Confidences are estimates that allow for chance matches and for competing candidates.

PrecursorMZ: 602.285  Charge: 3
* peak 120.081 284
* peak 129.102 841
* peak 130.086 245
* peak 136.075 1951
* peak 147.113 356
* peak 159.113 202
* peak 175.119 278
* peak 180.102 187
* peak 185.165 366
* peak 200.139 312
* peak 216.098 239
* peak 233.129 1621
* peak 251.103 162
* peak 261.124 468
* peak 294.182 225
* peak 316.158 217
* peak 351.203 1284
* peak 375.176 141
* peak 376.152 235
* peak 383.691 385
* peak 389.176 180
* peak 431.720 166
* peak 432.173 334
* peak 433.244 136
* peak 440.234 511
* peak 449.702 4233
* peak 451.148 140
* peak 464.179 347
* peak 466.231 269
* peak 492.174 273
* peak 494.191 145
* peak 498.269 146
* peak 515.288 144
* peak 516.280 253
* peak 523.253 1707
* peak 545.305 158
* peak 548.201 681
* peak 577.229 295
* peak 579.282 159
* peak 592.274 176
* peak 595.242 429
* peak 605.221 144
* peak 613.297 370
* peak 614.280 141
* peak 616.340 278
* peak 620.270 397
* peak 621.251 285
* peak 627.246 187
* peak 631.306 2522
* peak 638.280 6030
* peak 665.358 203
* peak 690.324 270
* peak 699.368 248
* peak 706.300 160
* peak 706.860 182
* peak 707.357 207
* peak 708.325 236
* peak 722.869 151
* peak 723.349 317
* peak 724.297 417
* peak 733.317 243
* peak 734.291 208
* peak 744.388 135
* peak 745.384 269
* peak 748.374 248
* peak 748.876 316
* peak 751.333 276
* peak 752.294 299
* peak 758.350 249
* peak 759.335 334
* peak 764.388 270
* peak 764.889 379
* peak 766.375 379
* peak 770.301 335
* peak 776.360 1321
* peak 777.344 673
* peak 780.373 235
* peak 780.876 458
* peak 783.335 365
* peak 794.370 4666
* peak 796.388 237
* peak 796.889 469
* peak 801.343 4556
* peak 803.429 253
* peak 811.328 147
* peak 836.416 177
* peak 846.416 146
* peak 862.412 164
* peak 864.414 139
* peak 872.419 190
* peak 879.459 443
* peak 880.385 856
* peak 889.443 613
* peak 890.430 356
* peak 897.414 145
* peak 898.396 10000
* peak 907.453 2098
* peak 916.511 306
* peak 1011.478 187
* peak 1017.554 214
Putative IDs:
  AKTNTDYLPYN[Deamidated]GDGFK [0.99]
Share of listed intensity explained: 79%
Backbone bonds with an ion: 12 of 15
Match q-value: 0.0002
Neutral mass: 1803.833 Da
Order taken from the database: A1-K2, T3-T5
Assignments: 120.081 is imm. F | 129.102 is y1-H2O | 130.086 is y1-NH3 | 136.075 is imm. Y | 147.113 is y1 | 200.139 is b2 | 216.098 is int TN | 233.129 is int PY-CO | 261.124 is int PY | 294.182 is y2 | 316.158 is b6 2+ | 351.203 is y3 | 376.152 is int PYN[Deamidated] | 389.176 is b7-NH3 2+ | 432.173 is int TNTD | 449.702 is y8 2+ | 451.148 is int YN[Deamidated]GD | 466.231 is y4 | 494.191 is int NTDY | 498.269 is b5-H2O | 516.280 is b5 | 523.253 is y5 | 548.201 is int PYN[Deamidated]GD | 605.221 is int PYN[Deamidated]GDG | 613.297 is b6-H2O | 614.280 is b6-NH3 | 620.270 is y6-H2O | 621.251 is y6-NH3 | 631.306 is b6 | 638.280 is y6 | 766.375 is a7 | 776.360 is b7-H2O | 777.344 is b7-NH3 | 783.335 is y7-H2O | 794.370 is b7 | 801.343 is y7 | 879.459 is a8 | 880.385 is y8-H2O | 889.443 is b8-H2O | 890.430 is b8-NH3 | 898.396 is y8 | 907.453 is b8 | 1011.478 is y9

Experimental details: Organism(s): Lathyrus oleraceus. Conditions of this sample: material: chloroplast membrane fraction; extract: sucrose gradient membrane fraction, in-gel tryptic digest. The proteins had been digested by trypsin. Instrument used: Orbitrap Eclipse.